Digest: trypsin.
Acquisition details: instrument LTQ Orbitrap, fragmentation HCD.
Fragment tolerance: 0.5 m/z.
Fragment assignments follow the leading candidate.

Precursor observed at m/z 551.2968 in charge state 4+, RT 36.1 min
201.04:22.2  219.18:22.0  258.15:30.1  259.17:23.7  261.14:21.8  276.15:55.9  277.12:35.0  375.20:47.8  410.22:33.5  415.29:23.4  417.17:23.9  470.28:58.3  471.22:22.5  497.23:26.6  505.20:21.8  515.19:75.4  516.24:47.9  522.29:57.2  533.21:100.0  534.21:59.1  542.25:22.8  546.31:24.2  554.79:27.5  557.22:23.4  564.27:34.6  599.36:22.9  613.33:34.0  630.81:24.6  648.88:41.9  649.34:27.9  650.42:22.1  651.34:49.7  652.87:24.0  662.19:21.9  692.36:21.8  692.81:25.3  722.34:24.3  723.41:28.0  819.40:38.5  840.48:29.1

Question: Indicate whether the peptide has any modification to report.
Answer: No, none.

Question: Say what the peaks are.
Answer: y2 at 276.15, y3 at 375.20, y7++ at 410.22, b4 at 470.28, b4 13C at 471.22, y4 at 522.29, b9-H2O++ at 554.79, b9++ at 564.27, b10++ at 613.33, b11++ at 648.88, y5 at 651.34, b12++ at 692.81, y6 at 722.34, y7 at 819.40

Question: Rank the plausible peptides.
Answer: KLDLHRDFTVASPAEFVTR [very strong]